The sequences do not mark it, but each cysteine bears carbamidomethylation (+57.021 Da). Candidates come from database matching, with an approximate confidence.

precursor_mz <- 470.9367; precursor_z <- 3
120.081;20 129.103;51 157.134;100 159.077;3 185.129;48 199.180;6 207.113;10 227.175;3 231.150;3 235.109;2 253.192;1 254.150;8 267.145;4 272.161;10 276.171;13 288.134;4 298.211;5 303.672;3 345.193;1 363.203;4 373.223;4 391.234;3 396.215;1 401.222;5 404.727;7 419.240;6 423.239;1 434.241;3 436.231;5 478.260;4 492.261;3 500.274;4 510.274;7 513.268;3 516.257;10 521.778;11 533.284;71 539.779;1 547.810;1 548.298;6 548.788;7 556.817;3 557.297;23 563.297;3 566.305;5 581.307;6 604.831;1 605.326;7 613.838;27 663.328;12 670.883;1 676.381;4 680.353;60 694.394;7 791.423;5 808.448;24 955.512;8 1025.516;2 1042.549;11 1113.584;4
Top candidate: ALLASFKFPFRN - 99%
Modified residues: none
Molecular formula: C69H103N17O15
Mass error: +4.5 ppm
Intensity explained: 83%
Cleavages seen: 8 of 11
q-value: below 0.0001
Order not fixed by the main ion series: A1-L2, F10-N12
Matched peaks:
436.231	y3
533.284	y4
267.145	y4^2+
680.353	y5
808.448	y6
404.727	y6^2+
955.512	y7
478.260	y7^2+
1042.549	y8
521.778	y8^2+
1113.584	y9
557.297	y9^2+
613.838	y10^2+
185.129	b2
298.211	b3
516.257	y4-17
663.328	y5-17
791.423	y6-17
396.215	y6-17^2+
1025.516	y8-17
513.268	y8-17^2+
548.788	y9-17^2+
604.831	y10-18^2+
605.326	y10-17^2+
157.134	a2
159.077	internal-AS
199.180	internal-LL-28
207.113	internal-SF-28
227.175	internal-LL
235.109	internal-SF
254.150	internal-LAS-18
272.161	internal-LAS
276.171	internal-FK
345.193	internal-SFK-18
363.203	internal-SFK
373.223	internal-KFP
423.239	internal-FKF
434.241	internal-ASFK
510.274	internal-SFKF
548.298	internal-FPFR
120.081	F immonium

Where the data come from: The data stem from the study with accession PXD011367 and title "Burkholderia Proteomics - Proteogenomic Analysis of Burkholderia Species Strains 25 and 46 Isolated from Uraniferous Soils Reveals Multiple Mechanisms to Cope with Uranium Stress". Organism: Burkholderia sp. H5.7(2011). Sample details: strain: SRS-46; genome: SAMN08567954; material: cells; treatment: untreated (no uranium); dose: 0 µM uranium; time: 1 day; medium: 4 M medium with 0.04% yeast extract. Proteolytic enzyme: trypsin. The peptides were measured on Q Exactive.